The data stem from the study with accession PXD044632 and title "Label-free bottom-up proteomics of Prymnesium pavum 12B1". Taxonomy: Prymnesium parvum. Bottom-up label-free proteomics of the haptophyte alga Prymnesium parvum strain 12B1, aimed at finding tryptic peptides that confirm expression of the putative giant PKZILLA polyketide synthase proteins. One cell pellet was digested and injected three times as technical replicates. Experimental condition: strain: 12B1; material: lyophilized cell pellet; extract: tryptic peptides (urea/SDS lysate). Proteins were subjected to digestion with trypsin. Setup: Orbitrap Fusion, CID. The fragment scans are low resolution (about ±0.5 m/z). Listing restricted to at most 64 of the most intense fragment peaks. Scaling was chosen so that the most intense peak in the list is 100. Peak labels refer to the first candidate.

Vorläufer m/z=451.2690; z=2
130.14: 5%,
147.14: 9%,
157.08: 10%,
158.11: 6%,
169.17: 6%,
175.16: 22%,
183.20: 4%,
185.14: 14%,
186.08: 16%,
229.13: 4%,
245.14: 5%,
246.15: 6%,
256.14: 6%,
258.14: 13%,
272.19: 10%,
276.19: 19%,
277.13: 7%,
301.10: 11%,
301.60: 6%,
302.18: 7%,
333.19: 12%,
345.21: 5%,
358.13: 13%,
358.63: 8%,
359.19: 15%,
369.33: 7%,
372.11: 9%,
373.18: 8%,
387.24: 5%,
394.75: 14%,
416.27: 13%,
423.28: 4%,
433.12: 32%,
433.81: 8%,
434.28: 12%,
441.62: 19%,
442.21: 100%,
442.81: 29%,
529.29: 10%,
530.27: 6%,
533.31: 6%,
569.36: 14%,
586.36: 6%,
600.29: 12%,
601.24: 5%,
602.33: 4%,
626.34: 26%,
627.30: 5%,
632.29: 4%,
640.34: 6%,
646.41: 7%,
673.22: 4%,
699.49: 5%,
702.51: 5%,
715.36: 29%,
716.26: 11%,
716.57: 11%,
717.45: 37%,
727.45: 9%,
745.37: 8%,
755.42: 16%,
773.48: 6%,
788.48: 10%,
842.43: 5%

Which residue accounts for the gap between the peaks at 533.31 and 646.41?
Measured gap 113.10 versus residue mass 113.08: a match to leucine or isoleucine (L/I).

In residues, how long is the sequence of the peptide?
It has 8 residues.

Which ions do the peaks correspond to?
y1-NH3 (130.14), y1 (147.14), a2 (157.08), b2 (185.14), b3 (256.14), y2-H2O or y4-H2O++ (258.14), y2 (276.19), y6++ (359.19), b4 (369.33), y3-H2O (387.24), y7++ (394.75), parent-H2O++ (442.21), y4 (533.31), b6 (626.34), b6 iso1 (627.30), y5 (646.41), y6-H2O (699.49), y6 (717.45), a7 (727.45), b7 (755.42), y7 (788.48)

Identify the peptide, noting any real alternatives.
IAALKEEK
How sure: very high

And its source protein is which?
EF-hand domain-containing protein (AB1Y20_003369, A0AB34JBD5), residues 33 to 40.

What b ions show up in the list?
b2, b3, b4, b6 and b7.

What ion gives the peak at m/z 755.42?
What appears at m/z 755.42 is b7, namely the first 7 residues (IAALKEE), charge 1+.

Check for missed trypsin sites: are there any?
1 (after K5).